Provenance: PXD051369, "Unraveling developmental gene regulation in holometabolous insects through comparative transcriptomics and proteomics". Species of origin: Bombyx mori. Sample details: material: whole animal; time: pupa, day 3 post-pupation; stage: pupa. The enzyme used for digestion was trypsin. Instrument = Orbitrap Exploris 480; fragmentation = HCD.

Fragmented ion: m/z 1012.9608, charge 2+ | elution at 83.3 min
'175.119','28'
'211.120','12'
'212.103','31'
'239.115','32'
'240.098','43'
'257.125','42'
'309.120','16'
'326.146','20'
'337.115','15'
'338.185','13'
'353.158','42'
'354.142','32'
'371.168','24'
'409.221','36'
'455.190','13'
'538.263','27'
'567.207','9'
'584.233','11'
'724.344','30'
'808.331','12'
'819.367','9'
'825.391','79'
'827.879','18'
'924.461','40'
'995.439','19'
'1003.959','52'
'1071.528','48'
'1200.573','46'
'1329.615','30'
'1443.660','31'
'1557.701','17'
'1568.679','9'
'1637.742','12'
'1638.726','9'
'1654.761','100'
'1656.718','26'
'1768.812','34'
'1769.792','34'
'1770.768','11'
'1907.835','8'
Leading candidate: QQNPNNEEFVTWEAYR
ID confidence: 99%
Other possibilities: n/a
Elemental formula: C89H125N25O30
Calculated mass: 2023.9024 Da
Precursor mass error: +2.3 ppm
Matched intensity: 85%
Cleavages seen: 14 of 15
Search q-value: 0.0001
Precursor neutral mass: 2023.907 Da
Fragment ions:
175.119 → y_1
212.103 → int. NP
239.115 → b_2-H2O
240.098 → b_2-NH3
257.125 → b_2
326.146 → int. NPN
338.185 → y_2
353.158 → b_3-H2O
354.142 → b_3-NH3
371.168 → b_3
409.221 → y_3
455.190 → int. PNNE
538.263 → y_4
584.233 → int. PNNEE
724.344 → y_5
808.331 → b_7-NH3
819.367 → y_13-NH3²⁺
825.391 → y_6
827.879 → y_13²⁺
924.461 → y_7
1003.959 → parent-H2O²⁺
1071.528 → y_8
1200.573 → y_9
1329.615 → y_10
1443.660 → y_11
1557.701 → y_12
1637.742 → y_13-NH3
1654.761 → y_13
1768.812 → y_14